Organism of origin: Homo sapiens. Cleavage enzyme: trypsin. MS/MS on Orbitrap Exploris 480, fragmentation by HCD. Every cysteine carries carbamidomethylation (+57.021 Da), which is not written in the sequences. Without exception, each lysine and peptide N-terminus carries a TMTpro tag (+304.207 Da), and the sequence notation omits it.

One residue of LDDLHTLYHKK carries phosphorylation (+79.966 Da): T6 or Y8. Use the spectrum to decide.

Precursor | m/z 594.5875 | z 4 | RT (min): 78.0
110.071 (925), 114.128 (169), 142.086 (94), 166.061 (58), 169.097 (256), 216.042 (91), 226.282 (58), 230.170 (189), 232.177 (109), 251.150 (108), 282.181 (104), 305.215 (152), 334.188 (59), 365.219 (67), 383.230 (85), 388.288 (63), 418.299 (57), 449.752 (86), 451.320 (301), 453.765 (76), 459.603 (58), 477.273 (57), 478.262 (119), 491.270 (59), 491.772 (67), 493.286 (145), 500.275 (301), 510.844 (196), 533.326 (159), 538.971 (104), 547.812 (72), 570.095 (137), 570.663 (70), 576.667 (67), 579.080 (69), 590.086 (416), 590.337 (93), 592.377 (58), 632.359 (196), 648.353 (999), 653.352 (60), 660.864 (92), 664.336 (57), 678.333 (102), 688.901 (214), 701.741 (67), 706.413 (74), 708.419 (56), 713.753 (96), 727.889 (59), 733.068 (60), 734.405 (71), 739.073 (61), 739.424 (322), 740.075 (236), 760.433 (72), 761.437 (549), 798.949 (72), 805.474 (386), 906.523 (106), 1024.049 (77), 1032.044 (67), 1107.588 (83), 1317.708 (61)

The modified site is Y8, giving LDDLHTLY[+79.9663]HKK. A modification at Y8 accounts for b6 2+ at 500.275, y4 2+ at 632.359 and y5 2+ at 688.901, whereas one at T6 does not.

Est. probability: 0.99
Labelled peaks: b3 648.353, immonium H 110.071, b4 761.437, precursor-H2O 4+ 590.086, y6 2+ 739.424, y1 451.320, b6 2+ 500.275, y5 2+ 688.901, y4 2+ 632.359, y3 2+ 510.844, b2 533.326, tag ion 305.215, y6 3+ 493.286, precursor-H3PO4 4+ 570.095, int. LH 251.150, y7 3+ 538.971, b8 2+ 678.333, precursor-NH3 4+ 590.337, immonium Y(ph) 216.042, b5 2+ 449.752, y7-H2O 2+ 798.949, b7-H2O 2+ 547.812, b6-H2O 2+ isotope 491.772, y8 3+ 576.667, y10 3+ 653.352, b6-H2O 2+ 491.270, y5 3+ 459.603, b1 418.299